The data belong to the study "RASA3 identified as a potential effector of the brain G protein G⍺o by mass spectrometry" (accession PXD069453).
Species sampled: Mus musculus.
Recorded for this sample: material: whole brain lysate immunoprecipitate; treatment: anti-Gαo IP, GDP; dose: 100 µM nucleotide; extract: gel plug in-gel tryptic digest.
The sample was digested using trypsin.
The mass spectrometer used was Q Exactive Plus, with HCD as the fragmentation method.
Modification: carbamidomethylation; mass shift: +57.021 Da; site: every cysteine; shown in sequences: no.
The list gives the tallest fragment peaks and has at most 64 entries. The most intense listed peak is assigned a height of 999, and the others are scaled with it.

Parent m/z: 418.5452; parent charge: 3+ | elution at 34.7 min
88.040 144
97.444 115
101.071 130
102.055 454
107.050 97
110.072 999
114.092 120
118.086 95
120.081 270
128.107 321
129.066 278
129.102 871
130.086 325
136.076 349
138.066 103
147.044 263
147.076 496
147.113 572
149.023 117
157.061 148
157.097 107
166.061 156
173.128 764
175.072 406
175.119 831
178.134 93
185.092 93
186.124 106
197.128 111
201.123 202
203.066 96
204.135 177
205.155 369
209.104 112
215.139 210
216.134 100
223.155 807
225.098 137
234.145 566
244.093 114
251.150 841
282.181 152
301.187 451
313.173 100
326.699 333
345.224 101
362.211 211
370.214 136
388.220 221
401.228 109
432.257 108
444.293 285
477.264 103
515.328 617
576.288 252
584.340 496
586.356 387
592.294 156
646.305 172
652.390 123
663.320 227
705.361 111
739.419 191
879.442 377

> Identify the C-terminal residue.
The residue is lysine (K).

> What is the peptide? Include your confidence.
1. SSSISSIDKDSK	confident

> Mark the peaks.
y1 (147.113) | y2 (234.145) | y4 (477.264) | y5 (592.294) | y8 (879.442) | b2 (175.072) | y1-H2O (129.102) | y1-NH3 (130.086) | y2-H2O (216.134) | b2-H2O (157.061) | b3-H2O (244.093) | a2 (147.076) | immonium D (88.040)

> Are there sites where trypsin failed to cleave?
Number missed: 1, directly after K9.

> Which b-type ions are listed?
b2.

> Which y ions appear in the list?
y1, y2, y4, y5 and y8.

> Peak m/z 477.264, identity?
m/z 477.264 is assigned as y4, that is, the last 4 residues (KDSK), charge 1+.